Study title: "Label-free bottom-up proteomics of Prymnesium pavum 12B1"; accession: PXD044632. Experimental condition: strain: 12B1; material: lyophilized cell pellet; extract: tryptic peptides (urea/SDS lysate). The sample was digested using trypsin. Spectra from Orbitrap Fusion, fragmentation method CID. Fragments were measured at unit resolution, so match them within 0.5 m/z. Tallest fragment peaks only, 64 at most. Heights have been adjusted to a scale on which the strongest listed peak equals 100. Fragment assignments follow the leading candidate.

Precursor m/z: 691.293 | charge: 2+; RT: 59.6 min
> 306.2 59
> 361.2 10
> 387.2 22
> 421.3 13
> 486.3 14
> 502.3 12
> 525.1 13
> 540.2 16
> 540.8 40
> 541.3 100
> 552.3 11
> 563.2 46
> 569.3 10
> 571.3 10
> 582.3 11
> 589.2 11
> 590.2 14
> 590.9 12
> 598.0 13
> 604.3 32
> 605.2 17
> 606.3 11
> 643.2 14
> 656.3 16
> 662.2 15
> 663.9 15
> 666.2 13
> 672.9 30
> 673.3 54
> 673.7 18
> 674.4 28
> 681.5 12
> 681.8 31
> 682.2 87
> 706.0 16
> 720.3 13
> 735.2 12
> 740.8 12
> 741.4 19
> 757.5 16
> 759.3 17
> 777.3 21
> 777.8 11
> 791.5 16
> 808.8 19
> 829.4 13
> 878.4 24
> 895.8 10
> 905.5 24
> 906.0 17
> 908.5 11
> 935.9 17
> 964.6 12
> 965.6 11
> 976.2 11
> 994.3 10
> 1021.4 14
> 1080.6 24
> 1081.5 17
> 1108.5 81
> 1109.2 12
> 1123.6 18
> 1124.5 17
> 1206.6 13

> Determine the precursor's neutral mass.
1380.571 Da, which is the difference m/z − 1.00728 multiplied by 2.

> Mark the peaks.
361.2 [y2+ or b4+]; 563.2 [y4+]; 604.3 [y10++]; 662.2 [y5+]; 682.2 [prec-H2O++]; 720.3 [b7+]; 759.3 [y6-H2O+]; 777.3 [y6+]; 1021.4 [y8+ or b10+]; 1108.5 [y9+]

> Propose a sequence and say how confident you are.
SSVSDEDVDSWR [near certain]

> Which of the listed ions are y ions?
y4, y5, y6, y9 and y10.

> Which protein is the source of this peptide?
Non-specific serine/threonine protein kinase (AB1Y20_010389, A0AB34IQY6), residues 339 to 350.